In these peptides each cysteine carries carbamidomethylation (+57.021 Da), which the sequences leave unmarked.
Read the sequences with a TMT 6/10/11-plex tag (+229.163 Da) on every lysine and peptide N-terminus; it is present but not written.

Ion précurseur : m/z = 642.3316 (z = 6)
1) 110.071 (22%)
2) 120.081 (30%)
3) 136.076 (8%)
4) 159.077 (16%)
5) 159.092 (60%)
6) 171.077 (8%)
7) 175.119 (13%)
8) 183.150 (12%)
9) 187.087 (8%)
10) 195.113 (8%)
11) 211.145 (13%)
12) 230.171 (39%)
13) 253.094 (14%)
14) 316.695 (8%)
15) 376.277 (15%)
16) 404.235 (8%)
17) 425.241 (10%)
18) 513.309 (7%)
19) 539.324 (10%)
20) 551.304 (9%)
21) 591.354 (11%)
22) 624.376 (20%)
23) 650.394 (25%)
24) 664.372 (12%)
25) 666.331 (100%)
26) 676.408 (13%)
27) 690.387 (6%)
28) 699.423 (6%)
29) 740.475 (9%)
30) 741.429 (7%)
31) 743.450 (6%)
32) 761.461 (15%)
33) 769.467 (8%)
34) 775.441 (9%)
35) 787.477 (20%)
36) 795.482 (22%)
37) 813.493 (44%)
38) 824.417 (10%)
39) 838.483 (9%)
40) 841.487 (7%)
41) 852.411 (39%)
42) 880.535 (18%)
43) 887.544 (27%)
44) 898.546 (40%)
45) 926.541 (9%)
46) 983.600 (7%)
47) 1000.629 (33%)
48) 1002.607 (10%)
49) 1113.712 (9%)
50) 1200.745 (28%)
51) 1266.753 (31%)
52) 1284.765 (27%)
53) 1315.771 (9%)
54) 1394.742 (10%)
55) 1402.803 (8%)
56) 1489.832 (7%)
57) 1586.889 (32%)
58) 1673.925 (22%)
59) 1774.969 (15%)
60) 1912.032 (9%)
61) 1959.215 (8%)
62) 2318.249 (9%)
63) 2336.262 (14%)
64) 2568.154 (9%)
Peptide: SSFDWLTGSSTDPLVDHTSPSSDSLLFAHKR
ID confidence: 99%
Molecular formula: C165[13C]8H264N42[15N]2O55
Share of listed intensity explained: 57%
Protein match: DNA-dependent protein kinase catalytic subunit (PRKDC, P78527)
Position in protein: 2654-2684
Labelled peaks: 175.119 [y1], 740.475 [y4], 887.544 [y5], 1000.629 [y6], 1113.712 [y7], 1200.745 [y8], 1315.771 [y9], 1402.803 [y10], 1489.832 [y11], 1586.889 [y12], 1673.925 [y13], 1774.969 [y14], 1912.032 [y15], 2336.262 [y19], 404.235 [b2], 551.304 [b3], 666.331 [b4], 852.411 [b5], 983.600 [y6-NH3], 2318.249 [y19-H2O], 824.417 [a5], 159.077 [int TG], 183.150 [int PL-CO], 211.145 [int PL], 253.094 [int DH], 425.241 [int DPLV], 110.071 [Imm-H], 120.081 [Imm-F], 159.092 [Imm-W], 230.171 [tag ion]

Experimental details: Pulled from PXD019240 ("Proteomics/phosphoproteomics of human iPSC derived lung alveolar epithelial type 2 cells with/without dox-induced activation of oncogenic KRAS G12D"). Organism of origin: Homo sapiens. Sample conditions: strain: iPSC line with NKX2-1 GFP and SFTPC tdTomato reporters; material: iPSC-derived alveolar epithelial type 2 cells; genotype: doxycycline-inducible KRAS G12D in AAVS1; extract: whole proteome; tmt mix: doxycycline vs vehicle. Peptides were produced with trypsin as the protease. The measurements were made on Q Exactive HF-X. Fragment peaks have been charge-reduced to 1+ wherever their charge could be determined.